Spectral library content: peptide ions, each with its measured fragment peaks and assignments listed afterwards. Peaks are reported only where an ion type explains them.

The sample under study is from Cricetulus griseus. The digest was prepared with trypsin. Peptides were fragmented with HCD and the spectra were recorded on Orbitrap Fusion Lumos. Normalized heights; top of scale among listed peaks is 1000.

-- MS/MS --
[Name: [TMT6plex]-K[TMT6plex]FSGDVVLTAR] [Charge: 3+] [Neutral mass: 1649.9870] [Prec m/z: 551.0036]
# M/Z  Abundance  Annotation
158.092  67  y1-NH3
175.119  265  y1
229.130  58  y2-NH3
230.170  303  intact tag
246.156  41  y2
294.218  75  b1^2+
330.178  50  y3-NH3
347.204  39  y3
367.753  37  b2^2+
411.268  45  b3^2+
439.779  36  b4^2+
460.288  79  y4
497.293  1000  b5^2+
545.000  46  p-H2O^3+
546.827  503  b6^2+
559.357  79  y5
596.361  501  b7^2+
652.903  126  b8^2+
658.425  249  y6
694.421  86  b9-H2O^2+
830.474  56  y8
917.505  114  y9
993.577  71  b5
1064.574  157  y10
1092.645  52  b6
1191.711  33  b7
Assignment confidence: 99%